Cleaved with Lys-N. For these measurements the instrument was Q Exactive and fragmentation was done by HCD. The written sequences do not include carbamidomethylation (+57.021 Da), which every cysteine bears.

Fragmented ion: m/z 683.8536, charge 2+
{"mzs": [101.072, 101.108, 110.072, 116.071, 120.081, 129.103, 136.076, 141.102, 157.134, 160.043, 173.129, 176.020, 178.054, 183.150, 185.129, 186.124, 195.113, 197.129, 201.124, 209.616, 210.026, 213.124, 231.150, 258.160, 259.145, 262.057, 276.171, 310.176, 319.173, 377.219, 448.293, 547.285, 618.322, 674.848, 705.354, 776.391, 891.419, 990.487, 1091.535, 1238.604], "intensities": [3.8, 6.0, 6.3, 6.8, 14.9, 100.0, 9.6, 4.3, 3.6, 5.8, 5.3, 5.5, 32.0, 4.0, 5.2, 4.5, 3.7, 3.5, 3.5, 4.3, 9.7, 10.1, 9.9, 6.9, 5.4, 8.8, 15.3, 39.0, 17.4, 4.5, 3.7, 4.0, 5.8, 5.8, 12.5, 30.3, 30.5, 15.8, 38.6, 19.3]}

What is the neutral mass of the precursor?
Mass (neutral) 1365.693 Da, computed as (m/z − 1.00728) × 2.

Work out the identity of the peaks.
m/z 101.108: a1
m/z 120.081: immonium F
m/z 157.134: int(AL-CO)
m/z 173.129: int(TV-CO)
m/z 185.129: int(AL)
m/z 201.124: int(TV)
m/z 258.160: b2-H2O
m/z 259.145: b2-NH3
m/z 276.171: b2
m/z 319.173: y3
m/z 377.219: b3
m/z 547.285: y5
m/z 618.322: y6
m/z 674.848: p-H2O 2+
m/z 705.354: y7
m/z 776.391: y8
m/z 891.419: y9
m/z 990.487: y10
m/z 1091.535: y11
m/z 1238.604: y12

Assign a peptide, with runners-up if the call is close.
KFTVDASALDRSG (0.99)

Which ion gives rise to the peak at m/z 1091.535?
The identity of the m/z 1091.535 peak is y11: the last 11 residues (TVDASALDRSG), charge 1+.

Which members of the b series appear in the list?
b2 and b3.